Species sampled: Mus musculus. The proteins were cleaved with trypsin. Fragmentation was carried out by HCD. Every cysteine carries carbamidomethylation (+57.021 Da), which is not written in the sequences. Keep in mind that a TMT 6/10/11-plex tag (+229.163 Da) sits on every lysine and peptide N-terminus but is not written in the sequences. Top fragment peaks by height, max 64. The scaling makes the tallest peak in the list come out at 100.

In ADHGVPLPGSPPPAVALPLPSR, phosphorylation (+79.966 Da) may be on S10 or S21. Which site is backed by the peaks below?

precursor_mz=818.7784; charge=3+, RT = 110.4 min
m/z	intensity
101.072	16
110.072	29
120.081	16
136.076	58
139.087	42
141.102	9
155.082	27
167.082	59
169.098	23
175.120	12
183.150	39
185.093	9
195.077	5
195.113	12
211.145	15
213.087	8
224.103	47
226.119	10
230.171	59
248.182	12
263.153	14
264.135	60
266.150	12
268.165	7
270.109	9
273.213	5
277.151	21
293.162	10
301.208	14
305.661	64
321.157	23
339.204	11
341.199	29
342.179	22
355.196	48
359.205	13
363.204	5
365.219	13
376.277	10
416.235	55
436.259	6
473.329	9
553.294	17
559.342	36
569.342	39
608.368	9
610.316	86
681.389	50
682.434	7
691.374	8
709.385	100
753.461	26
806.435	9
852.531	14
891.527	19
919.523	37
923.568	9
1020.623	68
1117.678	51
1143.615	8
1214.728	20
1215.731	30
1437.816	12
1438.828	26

Putting the modification on S10 matches y5 at 569.342, y10 at 1020.623 and y11 at 1117.678; putting it on S21 does not. The modification is assigned to S10: ADHGVPLPGS(+79.97)PPPAVALPLPSR.

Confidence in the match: firm, 99%
Peak assignments:
immonium H 110.072
internal PA-CO 141.102
internal PG 155.082
internal PS-H2O 167.082
internal PA 169.098
y1 175.120
internal PL-CO 183.150
internal PS 185.093
internal PP 195.113
internal PL 211.145
whole tag 230.171
internal PPA 266.150
internal LPG 268.165
a1 273.213
b3 2+ 277.151
b1 301.208
b4 2+ 305.661
internal PAVA 339.204
y3-NH3 342.179
b5 2+ 355.196
y3 359.205
internal PPPA 363.204
internal PLPG 365.219
b2 416.235
internal PPAVA 436.259
b3 553.294
y11 2+ 559.342
y5 569.342
b4 610.316
a5 681.389
b5 709.385
y7 753.461
b6 806.435
y8 852.531
a7 891.527
b7 919.523
y9 923.568
y10 1020.623
y11 1117.678
y12 1214.728
y12 13C 1215.731
y15-H3PO4 1437.816